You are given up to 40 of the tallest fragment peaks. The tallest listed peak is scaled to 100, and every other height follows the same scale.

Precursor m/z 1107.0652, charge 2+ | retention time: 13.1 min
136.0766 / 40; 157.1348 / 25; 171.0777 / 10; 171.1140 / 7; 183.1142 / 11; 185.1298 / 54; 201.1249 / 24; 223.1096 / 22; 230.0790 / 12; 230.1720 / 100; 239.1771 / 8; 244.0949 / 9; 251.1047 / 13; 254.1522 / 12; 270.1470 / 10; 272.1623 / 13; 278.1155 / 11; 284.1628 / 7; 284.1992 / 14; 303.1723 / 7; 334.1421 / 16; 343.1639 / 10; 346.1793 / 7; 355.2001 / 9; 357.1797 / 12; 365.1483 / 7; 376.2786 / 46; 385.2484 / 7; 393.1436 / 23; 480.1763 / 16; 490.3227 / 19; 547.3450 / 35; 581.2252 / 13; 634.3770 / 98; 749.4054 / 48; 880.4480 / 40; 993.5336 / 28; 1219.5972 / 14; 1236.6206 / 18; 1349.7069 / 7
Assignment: LAVTSYNDIQDLMDSGNK(+229.16)
Match confidence: firm
Also possible: none
Formula: C91[13C]4H154N23[15N]O34S
Calculated monoisotopic mass: 2212.0885 Da
Error: +12.4 ppm
Ion assignments:
cleaved tag	230.1720
y4	634.3770
b2	185.1298
y5	749.4054
y1	376.2786
immonium Y	136.0766
y6	880.4480
y3	547.3450
y7	993.5336
a2	157.1348
internal VT	201.1249
internal YND	393.1436
internal SY-CO	223.1096
y2	490.3227
y9	1236.6206
internal SYND	480.1763
y9-NH3	1219.5972
b3	284.1992
internal SY	251.1047
internal AVT	272.1623
internal AVT-H2O	254.1522
internal DIQ	357.1797
internal ND	230.0790
internal VT-H2O	183.1142
internal YN	278.1155
internal NDI	343.1639
internal QD	244.0949
y10	1349.7069
internal AV	171.1140
internal SYN	365.1483
b4	385.2484

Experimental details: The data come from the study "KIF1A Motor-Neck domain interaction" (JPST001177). The specimen is from Sus scrofa. The study examines the interaction between the motor domain and the neck domain of the kinesin KIF1A. Protein painting combined with TMT stable isotope labelling is used to quantify which regions are shielded from the paint at the domain interface. Enzyme used for proteolysis: trypsin. The instrument in this experiment was LTQ Orbitrap Velos; ions were fragmented by HCD.